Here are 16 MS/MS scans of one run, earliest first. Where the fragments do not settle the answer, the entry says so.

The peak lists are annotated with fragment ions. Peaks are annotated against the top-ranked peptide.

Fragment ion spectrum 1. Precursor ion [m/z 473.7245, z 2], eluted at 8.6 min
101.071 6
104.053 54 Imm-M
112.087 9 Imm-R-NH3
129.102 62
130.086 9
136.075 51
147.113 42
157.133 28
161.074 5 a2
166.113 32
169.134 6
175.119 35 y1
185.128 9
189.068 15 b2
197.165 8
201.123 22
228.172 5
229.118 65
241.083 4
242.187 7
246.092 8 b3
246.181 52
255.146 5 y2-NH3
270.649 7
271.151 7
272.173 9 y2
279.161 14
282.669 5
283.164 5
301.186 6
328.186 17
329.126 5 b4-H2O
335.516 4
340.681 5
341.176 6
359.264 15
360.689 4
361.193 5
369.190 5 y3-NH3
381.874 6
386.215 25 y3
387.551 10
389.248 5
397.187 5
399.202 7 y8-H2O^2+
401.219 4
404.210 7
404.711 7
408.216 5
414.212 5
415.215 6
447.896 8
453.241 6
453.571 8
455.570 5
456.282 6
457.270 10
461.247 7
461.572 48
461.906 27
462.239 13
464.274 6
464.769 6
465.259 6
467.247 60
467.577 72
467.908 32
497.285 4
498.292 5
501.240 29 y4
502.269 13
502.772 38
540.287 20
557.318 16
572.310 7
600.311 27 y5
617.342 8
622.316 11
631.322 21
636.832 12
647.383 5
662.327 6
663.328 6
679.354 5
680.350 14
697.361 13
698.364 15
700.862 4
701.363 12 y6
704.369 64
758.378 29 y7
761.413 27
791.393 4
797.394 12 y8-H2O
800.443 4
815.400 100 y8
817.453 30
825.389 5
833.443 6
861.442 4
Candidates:
* MGGTVDNPR (confident, 99%)
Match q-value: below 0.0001 | Observed mass: 945.434 Da

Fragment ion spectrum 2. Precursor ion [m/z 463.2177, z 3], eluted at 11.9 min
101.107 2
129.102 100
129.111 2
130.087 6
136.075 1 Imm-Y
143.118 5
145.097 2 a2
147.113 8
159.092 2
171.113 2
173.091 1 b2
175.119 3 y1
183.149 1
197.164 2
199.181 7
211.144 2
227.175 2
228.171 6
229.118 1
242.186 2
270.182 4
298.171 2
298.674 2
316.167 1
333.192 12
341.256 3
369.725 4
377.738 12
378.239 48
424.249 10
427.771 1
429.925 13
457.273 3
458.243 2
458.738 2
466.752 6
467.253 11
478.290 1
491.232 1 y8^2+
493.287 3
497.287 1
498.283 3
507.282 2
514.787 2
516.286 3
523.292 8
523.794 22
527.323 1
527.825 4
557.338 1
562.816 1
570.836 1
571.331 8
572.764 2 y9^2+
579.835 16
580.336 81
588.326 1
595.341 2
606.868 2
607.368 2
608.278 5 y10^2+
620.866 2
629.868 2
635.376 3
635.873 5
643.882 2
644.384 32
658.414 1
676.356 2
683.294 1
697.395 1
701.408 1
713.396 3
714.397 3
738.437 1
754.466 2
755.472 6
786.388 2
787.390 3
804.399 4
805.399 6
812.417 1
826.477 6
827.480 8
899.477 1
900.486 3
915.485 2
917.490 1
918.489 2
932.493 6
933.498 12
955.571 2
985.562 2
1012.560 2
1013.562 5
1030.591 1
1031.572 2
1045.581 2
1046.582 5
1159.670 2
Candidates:
* TAAYYASRPCER (leaning, 80%)
* anything else (doubtful, 20%)
Observed mass: 1386.631 Da
Looks chimeric with: VKLLKERGEWK, 3+, precursor 462.61. Ions: 147.113 (y1), 228.171 (b2), 333.192 (y2), 341.256 (b3), 804.399 (y6), 932.493 (y7), 1045.581 (y8)

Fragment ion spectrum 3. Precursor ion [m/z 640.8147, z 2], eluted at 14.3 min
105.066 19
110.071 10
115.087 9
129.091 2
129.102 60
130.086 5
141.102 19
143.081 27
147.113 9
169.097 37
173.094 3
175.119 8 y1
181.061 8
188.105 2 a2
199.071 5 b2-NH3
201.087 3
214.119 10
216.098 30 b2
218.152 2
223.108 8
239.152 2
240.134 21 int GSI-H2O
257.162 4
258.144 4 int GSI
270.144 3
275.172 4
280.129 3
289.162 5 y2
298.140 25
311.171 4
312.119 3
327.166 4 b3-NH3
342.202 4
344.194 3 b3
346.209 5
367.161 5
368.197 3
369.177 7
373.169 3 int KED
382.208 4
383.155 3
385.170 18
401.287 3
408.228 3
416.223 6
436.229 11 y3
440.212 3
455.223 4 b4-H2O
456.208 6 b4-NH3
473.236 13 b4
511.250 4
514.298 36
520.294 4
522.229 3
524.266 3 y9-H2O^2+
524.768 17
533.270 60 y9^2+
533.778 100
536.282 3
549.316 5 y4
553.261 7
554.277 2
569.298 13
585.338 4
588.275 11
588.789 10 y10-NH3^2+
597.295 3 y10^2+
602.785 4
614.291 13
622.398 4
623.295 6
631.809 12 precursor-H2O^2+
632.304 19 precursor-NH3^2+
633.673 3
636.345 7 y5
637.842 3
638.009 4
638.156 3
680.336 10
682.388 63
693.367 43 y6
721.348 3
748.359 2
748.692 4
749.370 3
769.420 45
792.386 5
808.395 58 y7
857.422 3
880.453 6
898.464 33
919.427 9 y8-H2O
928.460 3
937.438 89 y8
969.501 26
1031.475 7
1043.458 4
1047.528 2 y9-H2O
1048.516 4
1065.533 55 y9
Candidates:
* SQKEDGSIFNR (confident, 99%)
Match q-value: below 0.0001 | Observed mass: 1279.615 Da

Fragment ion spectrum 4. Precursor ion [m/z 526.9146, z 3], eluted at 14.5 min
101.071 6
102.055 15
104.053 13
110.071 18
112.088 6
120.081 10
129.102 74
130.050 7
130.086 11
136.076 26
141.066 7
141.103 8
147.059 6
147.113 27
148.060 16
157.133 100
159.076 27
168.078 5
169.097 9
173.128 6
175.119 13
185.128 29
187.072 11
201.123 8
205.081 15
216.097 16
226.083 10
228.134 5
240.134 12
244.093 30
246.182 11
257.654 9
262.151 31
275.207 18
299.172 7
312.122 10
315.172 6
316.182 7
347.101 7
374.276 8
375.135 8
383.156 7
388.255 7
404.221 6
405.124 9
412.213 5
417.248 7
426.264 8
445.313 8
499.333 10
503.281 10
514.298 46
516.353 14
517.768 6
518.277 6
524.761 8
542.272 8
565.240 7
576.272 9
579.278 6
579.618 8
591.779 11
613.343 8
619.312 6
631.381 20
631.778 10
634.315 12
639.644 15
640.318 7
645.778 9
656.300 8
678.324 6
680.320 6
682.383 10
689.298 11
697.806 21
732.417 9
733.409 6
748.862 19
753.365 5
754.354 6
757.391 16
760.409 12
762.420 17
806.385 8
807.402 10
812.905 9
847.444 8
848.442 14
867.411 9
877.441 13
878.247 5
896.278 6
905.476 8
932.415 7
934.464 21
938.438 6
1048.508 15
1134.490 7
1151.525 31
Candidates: unassigned
Observed mass: 1577.722 Da

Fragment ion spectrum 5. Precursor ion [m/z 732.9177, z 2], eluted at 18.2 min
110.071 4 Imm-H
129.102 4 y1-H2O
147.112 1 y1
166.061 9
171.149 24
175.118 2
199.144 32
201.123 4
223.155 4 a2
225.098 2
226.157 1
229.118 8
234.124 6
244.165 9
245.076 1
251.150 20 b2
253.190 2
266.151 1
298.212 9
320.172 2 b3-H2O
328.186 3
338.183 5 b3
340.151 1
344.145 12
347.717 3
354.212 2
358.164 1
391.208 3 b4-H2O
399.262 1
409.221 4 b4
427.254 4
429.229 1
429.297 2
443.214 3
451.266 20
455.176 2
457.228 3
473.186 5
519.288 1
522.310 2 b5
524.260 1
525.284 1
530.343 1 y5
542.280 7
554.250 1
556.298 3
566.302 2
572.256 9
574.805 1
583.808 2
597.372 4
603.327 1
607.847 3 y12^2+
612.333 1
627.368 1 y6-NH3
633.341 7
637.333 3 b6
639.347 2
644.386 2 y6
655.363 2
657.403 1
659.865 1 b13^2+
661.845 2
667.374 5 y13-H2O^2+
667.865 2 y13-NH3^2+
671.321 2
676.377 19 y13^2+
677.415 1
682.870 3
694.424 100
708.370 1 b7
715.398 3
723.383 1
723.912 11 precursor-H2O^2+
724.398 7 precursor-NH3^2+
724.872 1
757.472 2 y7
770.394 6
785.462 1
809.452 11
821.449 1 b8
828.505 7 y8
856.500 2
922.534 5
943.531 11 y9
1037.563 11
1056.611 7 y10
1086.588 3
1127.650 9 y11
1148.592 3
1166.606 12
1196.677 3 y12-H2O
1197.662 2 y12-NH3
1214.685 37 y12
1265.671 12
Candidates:
* IHSAIDALNAGVRK (confident, 99%)
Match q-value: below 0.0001 | Observed mass: 1463.821 Da

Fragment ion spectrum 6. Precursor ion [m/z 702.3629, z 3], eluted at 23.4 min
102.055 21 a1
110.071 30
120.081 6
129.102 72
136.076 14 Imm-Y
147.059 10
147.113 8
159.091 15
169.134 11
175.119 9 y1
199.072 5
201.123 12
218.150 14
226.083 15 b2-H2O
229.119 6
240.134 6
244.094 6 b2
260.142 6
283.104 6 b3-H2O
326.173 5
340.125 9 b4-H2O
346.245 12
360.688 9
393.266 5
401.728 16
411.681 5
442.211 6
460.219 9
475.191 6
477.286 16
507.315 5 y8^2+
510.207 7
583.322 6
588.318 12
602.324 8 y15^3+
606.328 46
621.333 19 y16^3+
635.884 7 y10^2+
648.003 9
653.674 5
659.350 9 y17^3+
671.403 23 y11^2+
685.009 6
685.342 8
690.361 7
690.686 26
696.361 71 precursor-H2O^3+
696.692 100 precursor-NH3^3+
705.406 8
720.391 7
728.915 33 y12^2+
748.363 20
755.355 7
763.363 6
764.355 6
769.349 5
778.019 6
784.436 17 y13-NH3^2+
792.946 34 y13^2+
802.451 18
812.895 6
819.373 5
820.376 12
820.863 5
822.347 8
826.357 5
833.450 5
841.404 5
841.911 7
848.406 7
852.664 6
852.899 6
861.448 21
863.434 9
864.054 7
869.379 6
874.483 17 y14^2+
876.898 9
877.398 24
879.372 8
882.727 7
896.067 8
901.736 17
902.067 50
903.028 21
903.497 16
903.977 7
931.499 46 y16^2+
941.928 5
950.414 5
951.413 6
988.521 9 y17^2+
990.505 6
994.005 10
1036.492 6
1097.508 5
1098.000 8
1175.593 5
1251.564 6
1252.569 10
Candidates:
* ENGGYQDAKEVEKVLNRR (confident, 99%)
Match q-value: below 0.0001 | Observed mass: 2104.067 Da

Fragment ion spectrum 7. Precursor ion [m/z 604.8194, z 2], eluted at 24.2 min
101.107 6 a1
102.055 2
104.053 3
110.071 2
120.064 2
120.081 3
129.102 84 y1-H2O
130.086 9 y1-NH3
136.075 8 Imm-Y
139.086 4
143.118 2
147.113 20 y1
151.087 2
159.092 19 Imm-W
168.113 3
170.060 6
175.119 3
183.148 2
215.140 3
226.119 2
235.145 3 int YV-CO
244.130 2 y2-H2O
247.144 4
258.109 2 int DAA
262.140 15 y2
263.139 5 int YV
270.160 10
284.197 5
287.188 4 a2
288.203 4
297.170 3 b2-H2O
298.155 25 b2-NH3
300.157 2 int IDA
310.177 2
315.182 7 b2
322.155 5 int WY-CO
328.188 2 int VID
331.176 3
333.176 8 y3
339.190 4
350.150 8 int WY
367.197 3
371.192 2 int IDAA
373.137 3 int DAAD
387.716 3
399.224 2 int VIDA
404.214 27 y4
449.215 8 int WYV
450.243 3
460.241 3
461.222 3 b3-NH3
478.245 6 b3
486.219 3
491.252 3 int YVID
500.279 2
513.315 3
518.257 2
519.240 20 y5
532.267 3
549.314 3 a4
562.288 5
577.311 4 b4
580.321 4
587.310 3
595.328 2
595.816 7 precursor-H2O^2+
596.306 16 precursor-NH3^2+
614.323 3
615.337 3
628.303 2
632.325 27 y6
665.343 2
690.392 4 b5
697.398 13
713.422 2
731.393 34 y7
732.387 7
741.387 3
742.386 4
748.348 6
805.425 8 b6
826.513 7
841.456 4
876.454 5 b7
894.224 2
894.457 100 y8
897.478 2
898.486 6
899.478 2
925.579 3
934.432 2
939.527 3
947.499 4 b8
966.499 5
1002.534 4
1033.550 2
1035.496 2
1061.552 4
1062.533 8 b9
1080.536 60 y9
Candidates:
* KWYVIDAADK (confident, 99%)
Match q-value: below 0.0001 | Observed mass: 1207.624 Da
Looks chimeric with: APRPSAPPVELPSPAVAR, 3+, precursor 604.68. Ions: 175.119 (y1), 513.315 (y5), 580.321 (b6), 697.398 (y7), 939.527 (y9), 1002.534 (b10)

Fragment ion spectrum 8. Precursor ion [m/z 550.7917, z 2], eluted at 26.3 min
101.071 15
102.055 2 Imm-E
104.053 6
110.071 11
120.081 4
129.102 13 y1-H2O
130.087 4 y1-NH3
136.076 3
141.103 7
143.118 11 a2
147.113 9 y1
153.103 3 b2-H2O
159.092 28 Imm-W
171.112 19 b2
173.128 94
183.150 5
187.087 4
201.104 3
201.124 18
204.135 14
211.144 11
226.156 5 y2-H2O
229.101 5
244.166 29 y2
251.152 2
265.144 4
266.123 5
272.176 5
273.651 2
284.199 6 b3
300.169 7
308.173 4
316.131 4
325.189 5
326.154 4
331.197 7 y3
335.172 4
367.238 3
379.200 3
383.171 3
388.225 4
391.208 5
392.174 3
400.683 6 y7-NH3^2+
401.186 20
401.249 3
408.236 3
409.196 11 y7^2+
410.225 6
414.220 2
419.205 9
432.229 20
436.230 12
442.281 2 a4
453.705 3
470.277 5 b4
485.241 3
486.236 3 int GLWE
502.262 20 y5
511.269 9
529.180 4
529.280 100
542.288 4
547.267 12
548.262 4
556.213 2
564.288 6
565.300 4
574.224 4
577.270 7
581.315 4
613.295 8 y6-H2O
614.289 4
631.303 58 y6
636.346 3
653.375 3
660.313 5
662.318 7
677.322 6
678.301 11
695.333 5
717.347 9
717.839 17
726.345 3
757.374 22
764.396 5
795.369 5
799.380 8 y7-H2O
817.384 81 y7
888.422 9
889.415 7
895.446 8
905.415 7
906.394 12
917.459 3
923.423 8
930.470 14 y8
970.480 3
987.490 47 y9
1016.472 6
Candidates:
* LGLWENGSPK (confident, 99%)
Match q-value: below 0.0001 | Observed mass: 1099.569 Da
Looks chimeric with: SLQGLHQMPMPPMGK, 3+, precursor 551.28. Ions: 201.124 (b2), 204.135 (y2), 335.172 (y3), 432.229 (y4), 529.280 (y5), 636.346 (b6), 757.374 (y7), 895.446 (b8), 1016.472 (y9)

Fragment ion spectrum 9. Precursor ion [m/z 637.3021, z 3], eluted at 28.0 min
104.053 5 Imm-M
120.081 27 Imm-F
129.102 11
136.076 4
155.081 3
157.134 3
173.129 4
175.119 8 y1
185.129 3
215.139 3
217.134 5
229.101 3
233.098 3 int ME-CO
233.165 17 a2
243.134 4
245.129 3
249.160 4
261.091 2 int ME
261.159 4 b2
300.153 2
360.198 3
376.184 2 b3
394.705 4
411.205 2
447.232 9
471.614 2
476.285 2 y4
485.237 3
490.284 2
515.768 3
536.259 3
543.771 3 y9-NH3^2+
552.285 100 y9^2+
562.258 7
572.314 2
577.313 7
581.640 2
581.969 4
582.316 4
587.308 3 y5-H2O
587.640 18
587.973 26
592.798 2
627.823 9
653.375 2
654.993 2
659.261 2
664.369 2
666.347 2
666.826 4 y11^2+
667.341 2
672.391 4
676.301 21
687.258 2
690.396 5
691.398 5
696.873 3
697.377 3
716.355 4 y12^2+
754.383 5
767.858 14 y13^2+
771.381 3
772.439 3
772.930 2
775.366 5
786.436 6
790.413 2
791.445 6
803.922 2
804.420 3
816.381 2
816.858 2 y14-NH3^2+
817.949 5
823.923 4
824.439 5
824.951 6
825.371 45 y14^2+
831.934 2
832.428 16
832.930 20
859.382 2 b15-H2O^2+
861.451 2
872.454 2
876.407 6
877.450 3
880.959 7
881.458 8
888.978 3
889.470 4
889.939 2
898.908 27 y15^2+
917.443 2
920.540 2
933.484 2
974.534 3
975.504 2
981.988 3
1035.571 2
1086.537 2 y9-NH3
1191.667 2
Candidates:
* IFDCVNDPRNMETSIR (confident, 99%)
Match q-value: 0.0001 | Observed mass: 1908.884 Da
Looks chimeric with: FPGVDNDKDKTLSAMLR, 3+, precursor 636.33. Ions: 245.129 (b2), 490.284 (y4), 577.313 (y5), 690.396 (y6), 791.445 (y7)

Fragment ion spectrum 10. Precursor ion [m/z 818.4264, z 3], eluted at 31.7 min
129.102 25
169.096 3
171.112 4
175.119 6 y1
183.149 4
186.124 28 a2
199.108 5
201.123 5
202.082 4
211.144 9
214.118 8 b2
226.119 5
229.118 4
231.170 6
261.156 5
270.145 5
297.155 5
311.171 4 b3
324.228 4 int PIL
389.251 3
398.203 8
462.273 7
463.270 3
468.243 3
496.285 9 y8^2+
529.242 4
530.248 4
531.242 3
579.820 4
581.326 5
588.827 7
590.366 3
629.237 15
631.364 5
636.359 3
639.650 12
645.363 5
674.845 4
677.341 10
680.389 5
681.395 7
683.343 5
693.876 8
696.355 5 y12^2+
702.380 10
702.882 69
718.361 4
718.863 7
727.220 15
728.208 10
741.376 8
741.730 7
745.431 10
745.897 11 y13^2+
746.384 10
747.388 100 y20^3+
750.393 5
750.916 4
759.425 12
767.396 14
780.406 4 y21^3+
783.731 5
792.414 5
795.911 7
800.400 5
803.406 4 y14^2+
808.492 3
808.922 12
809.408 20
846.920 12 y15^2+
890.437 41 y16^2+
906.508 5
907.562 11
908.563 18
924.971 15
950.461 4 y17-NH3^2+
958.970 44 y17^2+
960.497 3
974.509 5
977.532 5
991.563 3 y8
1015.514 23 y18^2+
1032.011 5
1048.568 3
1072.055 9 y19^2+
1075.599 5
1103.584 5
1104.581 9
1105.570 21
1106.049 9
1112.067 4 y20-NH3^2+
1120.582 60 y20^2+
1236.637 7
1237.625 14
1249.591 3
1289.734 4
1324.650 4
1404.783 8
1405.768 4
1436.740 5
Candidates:
* NVPILHSSDVMGPDAEAYRILR (confident, 99%)
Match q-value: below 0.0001 | Observed mass: 2452.257 Da

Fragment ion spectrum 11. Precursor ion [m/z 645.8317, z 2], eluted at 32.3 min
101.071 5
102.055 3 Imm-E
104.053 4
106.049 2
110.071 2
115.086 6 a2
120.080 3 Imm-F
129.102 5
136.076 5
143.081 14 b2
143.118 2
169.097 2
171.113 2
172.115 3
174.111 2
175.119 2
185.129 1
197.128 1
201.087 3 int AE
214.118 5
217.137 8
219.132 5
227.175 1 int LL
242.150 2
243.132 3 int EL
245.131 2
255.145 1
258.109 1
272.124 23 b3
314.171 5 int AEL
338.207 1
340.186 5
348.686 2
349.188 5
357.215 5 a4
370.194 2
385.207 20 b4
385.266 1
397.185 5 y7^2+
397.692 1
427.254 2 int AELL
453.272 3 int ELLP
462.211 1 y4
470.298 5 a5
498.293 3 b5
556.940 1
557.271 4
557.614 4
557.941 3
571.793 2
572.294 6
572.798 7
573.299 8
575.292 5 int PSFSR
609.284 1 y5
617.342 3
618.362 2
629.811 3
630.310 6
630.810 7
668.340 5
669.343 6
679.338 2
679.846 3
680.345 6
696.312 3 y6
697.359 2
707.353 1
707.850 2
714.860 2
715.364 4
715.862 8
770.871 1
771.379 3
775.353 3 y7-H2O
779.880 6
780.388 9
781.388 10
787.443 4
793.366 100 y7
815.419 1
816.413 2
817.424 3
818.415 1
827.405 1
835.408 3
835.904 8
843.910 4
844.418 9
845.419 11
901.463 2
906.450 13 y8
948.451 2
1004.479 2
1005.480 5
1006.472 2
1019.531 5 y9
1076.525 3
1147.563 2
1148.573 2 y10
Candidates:
* AAELLPSFSRPC (confident, 99%)
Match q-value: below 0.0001 | Observed mass: 1289.649 Da

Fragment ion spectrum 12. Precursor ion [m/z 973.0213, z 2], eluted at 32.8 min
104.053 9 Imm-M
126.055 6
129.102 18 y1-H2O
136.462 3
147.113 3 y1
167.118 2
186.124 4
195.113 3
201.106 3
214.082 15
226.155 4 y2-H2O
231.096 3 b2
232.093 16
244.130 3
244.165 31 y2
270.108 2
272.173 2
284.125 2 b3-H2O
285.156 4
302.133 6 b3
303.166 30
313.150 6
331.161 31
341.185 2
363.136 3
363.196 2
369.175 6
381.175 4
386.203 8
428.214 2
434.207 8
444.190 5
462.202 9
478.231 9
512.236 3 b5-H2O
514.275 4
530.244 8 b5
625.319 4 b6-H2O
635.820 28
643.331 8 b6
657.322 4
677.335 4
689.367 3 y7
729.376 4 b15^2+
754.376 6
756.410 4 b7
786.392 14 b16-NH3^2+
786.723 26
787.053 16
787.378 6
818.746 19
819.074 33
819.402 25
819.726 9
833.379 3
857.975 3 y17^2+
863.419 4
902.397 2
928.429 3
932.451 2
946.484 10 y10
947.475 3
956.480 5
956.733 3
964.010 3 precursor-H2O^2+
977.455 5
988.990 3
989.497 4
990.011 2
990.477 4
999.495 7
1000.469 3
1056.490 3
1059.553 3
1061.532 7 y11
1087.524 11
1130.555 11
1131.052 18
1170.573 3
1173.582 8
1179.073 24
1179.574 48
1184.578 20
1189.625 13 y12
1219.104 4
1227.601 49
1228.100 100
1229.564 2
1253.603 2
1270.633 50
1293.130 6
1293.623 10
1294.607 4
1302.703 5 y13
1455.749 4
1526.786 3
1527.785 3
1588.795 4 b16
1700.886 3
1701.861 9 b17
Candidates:
* TEALDLIKDGTVSGGMIPK (confident, 99%)
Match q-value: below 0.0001 | Observed mass: 1944.028 Da

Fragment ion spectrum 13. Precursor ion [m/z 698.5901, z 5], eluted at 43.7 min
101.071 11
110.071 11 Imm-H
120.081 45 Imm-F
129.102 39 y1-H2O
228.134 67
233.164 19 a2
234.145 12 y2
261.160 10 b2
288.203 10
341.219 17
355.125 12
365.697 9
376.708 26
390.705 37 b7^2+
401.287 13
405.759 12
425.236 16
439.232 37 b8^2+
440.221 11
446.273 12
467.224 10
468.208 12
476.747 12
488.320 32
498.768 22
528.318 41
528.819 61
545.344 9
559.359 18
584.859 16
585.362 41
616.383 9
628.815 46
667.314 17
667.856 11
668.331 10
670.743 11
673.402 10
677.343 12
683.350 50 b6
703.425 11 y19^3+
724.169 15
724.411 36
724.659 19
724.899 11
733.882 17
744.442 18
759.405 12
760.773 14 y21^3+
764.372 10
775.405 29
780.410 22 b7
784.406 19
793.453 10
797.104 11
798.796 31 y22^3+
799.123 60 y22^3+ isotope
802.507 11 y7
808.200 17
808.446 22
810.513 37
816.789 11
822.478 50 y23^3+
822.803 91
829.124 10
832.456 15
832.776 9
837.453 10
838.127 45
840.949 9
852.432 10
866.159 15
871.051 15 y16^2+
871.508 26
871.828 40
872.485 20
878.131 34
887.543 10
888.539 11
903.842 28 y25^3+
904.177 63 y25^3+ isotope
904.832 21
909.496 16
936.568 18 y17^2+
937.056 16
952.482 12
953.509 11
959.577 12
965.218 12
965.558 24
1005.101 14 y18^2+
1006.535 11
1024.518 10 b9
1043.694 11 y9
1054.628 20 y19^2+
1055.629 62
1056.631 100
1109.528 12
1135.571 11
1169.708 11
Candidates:
* FLLHDGPPFANGDVHMGTALNKILKDLVLKSK (fairly confident, 90%)
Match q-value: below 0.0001 | Observed mass: 3487.914 Da

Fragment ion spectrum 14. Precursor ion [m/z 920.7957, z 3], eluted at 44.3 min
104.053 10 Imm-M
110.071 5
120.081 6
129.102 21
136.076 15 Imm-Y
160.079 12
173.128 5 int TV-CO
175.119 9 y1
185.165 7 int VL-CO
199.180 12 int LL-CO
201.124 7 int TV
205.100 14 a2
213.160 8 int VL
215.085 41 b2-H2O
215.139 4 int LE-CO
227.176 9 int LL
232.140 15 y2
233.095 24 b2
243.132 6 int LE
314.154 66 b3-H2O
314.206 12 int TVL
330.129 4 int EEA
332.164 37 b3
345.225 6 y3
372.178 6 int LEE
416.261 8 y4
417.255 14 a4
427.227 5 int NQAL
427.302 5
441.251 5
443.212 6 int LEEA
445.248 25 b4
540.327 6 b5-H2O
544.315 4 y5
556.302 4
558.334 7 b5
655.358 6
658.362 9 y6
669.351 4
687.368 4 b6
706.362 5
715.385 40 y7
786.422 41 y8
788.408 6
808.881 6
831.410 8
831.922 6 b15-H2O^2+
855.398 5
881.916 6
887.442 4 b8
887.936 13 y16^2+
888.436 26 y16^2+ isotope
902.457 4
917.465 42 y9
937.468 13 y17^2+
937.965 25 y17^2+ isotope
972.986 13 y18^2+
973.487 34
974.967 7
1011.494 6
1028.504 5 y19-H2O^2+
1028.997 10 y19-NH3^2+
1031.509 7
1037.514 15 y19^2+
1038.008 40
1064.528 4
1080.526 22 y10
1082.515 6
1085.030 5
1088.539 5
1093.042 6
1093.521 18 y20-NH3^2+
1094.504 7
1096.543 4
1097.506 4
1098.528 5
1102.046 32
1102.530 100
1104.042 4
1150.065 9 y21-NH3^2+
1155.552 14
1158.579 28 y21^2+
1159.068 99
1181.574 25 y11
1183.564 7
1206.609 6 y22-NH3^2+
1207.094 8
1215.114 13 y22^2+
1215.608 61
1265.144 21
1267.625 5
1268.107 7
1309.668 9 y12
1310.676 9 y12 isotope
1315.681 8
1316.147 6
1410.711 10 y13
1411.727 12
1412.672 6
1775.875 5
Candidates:
* MTVLLEEAVNSYTKTYMAGNQALGR (confident, 99%)
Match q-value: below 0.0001 | Observed mass: 2759.365 Da

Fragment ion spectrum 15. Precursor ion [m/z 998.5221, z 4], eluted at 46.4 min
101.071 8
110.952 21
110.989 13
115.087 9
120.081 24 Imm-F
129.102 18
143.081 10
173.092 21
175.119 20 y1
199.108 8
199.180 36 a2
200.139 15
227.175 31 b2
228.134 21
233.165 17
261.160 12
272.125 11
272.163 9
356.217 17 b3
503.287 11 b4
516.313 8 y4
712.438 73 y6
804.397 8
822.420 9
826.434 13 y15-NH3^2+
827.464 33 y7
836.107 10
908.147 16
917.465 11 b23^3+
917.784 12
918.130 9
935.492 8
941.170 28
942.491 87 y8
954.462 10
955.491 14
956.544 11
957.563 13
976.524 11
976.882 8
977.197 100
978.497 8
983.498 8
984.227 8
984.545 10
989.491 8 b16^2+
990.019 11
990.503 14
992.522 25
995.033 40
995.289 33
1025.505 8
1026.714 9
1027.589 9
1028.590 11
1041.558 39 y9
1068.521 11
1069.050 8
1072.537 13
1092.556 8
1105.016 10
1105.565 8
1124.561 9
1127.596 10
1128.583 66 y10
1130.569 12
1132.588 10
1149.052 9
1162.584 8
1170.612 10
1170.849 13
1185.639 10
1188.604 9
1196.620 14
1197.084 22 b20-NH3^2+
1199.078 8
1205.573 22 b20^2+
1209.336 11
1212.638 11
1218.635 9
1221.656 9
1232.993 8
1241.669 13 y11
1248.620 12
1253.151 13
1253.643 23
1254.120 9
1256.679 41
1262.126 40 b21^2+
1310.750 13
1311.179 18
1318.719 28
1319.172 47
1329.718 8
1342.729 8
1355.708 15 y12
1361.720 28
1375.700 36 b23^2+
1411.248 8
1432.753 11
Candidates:
* ILEFISDDHFLAKRYEDTESLINLSVDDPVELVR (fairly confident, 90%)
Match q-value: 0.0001 | Observed mass: 3990.059 Da

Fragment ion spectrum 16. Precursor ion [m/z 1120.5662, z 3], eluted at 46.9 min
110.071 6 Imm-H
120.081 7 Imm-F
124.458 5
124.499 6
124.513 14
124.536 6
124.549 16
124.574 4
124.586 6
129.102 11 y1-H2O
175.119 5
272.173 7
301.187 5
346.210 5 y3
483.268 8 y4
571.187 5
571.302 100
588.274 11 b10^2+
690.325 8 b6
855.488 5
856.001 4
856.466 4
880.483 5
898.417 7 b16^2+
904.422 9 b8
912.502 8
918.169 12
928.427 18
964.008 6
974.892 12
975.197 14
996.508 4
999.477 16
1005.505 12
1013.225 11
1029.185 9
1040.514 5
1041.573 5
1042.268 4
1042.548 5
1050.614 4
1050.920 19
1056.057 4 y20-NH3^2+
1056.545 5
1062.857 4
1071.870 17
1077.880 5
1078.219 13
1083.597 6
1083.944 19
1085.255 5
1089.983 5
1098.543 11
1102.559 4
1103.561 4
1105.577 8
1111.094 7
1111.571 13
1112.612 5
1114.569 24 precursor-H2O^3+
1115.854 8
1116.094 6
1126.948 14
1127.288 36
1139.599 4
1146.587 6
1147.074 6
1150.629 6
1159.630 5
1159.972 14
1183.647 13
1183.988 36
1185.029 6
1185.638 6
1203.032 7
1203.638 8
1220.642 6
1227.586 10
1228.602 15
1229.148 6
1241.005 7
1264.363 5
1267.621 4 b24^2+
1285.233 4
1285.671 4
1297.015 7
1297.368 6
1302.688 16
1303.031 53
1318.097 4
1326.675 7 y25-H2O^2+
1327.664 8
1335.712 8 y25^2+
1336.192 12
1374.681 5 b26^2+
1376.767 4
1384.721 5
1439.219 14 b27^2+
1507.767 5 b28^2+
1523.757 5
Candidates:
* ASRPYDVDRDGFVMGEGAGVVILETLEHAQK (fairly confident, 90%)
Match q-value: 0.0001 | Observed mass: 3358.677 Da

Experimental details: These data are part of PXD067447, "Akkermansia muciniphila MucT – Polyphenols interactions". Organism(s): Akkermansia muciniphila ATCC BAA-835. The sample: strain: MucT (ATCC BAA-835); material: cells; medium: basal medium; treatment: vehicle control; time: 12 h. The peptides come from proteins digested with trypsin. MS/MS on Orbitrap Exploris 480, fragmentation by HCD.